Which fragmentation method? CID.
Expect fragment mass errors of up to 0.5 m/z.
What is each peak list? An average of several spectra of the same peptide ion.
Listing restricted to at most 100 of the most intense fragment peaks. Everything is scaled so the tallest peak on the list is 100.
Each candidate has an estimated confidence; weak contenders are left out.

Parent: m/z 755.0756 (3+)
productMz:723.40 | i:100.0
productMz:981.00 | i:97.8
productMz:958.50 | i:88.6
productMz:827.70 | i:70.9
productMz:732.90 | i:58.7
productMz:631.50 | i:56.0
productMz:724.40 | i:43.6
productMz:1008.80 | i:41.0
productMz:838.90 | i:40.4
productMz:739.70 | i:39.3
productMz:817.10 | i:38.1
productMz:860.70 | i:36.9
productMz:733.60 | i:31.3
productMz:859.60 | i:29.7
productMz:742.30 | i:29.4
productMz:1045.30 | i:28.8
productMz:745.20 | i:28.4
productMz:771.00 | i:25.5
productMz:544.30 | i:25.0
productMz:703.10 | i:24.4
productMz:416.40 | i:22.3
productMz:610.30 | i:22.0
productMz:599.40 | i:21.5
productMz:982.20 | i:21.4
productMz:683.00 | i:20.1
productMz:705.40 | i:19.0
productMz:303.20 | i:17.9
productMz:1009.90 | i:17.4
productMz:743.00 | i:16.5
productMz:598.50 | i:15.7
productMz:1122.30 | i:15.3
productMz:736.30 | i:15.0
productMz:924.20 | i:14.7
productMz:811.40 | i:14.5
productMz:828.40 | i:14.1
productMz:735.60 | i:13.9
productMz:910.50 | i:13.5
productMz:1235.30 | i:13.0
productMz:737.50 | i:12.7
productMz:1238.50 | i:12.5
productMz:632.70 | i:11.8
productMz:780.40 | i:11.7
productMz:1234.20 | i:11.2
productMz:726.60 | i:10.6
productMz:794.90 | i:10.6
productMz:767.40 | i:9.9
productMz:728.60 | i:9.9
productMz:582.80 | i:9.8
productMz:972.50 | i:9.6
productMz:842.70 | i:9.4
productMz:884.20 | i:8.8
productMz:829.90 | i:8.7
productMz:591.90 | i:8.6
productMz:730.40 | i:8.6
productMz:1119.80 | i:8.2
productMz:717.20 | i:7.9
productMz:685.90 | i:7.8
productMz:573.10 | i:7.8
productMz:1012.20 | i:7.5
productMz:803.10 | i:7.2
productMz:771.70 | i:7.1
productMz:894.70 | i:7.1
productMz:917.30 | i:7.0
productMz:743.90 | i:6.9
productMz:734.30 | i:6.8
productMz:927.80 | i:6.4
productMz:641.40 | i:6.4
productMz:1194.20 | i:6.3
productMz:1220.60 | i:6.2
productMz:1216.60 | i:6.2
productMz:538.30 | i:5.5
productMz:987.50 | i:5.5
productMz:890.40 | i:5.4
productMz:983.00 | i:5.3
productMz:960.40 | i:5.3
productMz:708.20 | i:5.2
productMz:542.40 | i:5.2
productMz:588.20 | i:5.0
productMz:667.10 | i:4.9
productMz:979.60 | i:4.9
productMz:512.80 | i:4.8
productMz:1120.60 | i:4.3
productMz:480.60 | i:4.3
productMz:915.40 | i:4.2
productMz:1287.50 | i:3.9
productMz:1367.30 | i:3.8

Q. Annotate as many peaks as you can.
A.
y2	303.20
y3	416.40
y4	544.30
y9²⁺	573.10
b5	610.30
y5	631.50
b12²⁺	703.10
b6-H2O	705.40
b6	723.40
b6+i	724.40
y6	730.40
y12²⁺	742.30
b13²⁺	767.40
y13²⁺	771.00
b7	780.40
b14²⁺	817.10
y14²⁺	827.70
b15²⁺	860.70
y15²⁺	884.20
y16²⁺	927.80
y8	958.50
b17²⁺	981.00
y17²⁺	1008.80
b18²⁺	1045.30

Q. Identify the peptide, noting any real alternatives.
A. FVYSLLGPLEWVEVSQLQR
Probability correct: 99%

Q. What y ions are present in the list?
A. y2, y3, y4, y5, y6, y8, y9, y12, y13, y14, y15, y16 and y17.